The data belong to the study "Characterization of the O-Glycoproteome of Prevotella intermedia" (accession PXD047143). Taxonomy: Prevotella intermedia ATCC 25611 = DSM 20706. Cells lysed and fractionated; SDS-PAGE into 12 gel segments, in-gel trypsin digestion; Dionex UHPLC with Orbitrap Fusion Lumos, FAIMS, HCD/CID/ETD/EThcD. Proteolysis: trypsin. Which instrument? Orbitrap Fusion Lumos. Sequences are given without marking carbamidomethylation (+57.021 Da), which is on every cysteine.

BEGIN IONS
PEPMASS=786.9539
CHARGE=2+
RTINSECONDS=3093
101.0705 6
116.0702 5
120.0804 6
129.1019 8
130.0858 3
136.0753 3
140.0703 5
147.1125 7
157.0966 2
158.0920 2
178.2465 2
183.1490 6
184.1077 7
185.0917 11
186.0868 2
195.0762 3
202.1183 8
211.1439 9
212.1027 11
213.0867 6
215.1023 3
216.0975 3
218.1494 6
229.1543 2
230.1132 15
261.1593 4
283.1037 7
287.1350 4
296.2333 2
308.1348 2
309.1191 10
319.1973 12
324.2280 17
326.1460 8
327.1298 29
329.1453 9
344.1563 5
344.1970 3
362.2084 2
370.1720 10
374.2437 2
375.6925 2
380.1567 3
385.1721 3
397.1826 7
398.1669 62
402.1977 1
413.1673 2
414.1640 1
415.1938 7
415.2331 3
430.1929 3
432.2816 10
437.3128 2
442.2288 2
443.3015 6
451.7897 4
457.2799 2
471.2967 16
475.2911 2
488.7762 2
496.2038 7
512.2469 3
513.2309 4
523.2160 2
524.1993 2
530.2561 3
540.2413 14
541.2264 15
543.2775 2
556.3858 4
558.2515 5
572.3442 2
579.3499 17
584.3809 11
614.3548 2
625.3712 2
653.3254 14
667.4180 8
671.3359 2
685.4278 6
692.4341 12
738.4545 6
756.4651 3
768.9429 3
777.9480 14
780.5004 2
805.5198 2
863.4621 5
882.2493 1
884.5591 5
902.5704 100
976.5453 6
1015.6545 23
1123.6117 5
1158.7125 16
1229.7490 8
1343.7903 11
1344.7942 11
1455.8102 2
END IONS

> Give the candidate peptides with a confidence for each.
QTNAE[Methyl]IPIIFLTAK, probability 0.90

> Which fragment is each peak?
a1 101.07, immonium F 120.08, y1-H2O 129.10, y1-NH3 130.09, y1 147.11, internal-NA-CO 158.09, internal-IP-CO 183.15, internal-NA 186.09, a2 202.12, internal-IP 211.14, b2-H2O 212.10, b2-NH3 213.09, internal-AE[Methyl] 215.10, internal-TN 216.10, y2 218.15, b2 230.11, internal-IF 261.16, internal-TNA 287.14, y3 319.20, internal-IPI 324.23, b3-H2O 326.15, b3-NH3 327.13, internal-NAE[Methyl] 329.15, b3 344.16, internal-FLT-H2O 344.20, internal-FLT 362.21, internal-IIF 374.24, b4-H2O 397.18, b4-NH3 398.17, b4 415.19, internal-TNAE[Methyl] 430.19, y4 432.28, internal-IPII 437.31, internal-NAE[Methyl]I 442.23, y8^2 451.79, internal-PIIF 471.30, internal-IFLT 475.29, a5 530.26, b5-H2O 540.24, b5-NH3 541.23, b5 558.25, y5 579.35, internal-PIIFL 584.38, b6-H2O 653.33, b6 671.34, internal-PIIFLT 685.43, y6 692.43, precursor-H2O^2 777.95, y7 805.52, b8-H2O 863.46, y8-H2O 884.56, y8 902.57, b9-H2O 976.55, y9 1015.65, b10-H2O 1123.61, y10 1158.71, y11 1229.75, y12 1343.79, y12 13C 1344.79

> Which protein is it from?
DNA-binding response regulator (CLI71_02130, A0A0H5B153), residues 72 to 85 (shared; other genes: 1).